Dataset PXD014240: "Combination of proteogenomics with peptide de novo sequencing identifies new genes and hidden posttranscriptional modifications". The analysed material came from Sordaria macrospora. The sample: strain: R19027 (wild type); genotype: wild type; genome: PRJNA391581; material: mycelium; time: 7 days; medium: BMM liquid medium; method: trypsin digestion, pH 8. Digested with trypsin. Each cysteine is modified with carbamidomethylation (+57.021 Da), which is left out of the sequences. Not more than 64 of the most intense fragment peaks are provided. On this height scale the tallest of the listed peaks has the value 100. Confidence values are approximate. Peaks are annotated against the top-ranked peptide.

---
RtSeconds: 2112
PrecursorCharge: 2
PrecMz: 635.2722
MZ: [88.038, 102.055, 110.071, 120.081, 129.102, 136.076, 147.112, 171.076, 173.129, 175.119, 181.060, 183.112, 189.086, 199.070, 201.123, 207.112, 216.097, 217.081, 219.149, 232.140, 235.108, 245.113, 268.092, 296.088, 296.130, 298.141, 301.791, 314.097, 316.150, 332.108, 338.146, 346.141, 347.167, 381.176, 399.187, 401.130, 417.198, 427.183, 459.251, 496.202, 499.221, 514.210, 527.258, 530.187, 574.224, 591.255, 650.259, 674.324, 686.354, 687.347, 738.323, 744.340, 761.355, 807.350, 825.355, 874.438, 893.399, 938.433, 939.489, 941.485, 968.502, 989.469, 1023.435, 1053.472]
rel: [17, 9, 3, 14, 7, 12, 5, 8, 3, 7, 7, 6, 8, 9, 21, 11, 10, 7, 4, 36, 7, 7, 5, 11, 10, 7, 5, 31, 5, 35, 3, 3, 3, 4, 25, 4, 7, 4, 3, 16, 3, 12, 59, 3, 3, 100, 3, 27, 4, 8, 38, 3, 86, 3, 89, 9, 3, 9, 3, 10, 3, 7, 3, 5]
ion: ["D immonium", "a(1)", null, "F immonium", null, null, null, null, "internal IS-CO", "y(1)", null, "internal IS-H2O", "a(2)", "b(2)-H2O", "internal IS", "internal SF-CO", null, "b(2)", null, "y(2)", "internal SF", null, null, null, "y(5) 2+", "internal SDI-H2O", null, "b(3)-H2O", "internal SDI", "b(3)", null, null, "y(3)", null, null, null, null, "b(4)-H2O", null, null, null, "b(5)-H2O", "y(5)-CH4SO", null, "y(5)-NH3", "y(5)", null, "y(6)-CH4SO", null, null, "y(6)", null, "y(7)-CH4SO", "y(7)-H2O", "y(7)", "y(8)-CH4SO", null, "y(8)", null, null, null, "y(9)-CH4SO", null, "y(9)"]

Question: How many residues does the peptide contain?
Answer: Peptide length = 11 residues.

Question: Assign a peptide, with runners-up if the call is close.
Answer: ESDISFPM(ox)DGR (confidence 99%)

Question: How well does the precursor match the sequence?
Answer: The calculated m/z equals 635.2744; accordingly, the error equals -3.5 ppm.

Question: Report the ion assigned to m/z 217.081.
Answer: mz=217.081; ion=b(2); description=the first 2 residues (ES), charge 1+

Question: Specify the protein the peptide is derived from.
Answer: Clustered mitochondria protein homolog (CLU1, A0A8S8ZTN5), residues 656 to 666.

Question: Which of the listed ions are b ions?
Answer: b2 and b3.